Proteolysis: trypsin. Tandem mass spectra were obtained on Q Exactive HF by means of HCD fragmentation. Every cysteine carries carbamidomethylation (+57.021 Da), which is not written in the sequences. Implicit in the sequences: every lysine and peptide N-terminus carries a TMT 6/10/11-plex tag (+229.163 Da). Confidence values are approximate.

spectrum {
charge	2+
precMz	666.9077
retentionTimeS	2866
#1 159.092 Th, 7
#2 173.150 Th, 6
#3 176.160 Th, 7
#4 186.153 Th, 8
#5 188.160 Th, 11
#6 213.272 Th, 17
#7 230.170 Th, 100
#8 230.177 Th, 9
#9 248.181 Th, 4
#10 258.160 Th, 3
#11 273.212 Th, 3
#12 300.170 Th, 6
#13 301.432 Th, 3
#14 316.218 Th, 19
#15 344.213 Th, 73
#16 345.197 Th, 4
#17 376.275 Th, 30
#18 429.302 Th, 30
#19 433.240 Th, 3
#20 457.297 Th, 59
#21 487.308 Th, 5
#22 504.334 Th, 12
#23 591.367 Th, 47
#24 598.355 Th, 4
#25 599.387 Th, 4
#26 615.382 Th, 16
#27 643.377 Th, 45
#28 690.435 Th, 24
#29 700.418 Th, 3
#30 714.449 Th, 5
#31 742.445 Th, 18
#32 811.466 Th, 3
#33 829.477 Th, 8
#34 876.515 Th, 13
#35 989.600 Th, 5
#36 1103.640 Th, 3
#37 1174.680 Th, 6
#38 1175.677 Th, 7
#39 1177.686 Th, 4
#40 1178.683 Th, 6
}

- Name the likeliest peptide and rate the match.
  #1 NLWVSQK (99%)

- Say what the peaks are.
  159.092 W immonium, 230.170 cleaved tag, 300.170 internal LW, 316.218 a(1)+, 344.213 b(1)+, 376.275 y(1)+, 429.302 a(2)+, 457.297 b(2)+, 487.308 y(2)-NH3+, 504.334 y(2)+, 591.367 y(3)+, 615.382 a(3)+, 643.377 b(3)+, 690.435 y(4)+, 714.449 a(4)+, 742.445 b(4)+, 811.466 b(5)-H2O+, 829.477 b(5)+, 876.515 y(5)+, 989.600 y(6)+

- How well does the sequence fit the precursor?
  Using the theoretical m/z of 666.9056, one obtains an error of +3.1 ppm.

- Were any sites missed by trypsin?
  No missed cleavages.

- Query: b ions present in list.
  b1, b2, b3, b4 and b5.

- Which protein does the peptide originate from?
  Neurofascin (Nfasc, A0A087WPX3), residues 874 to 880.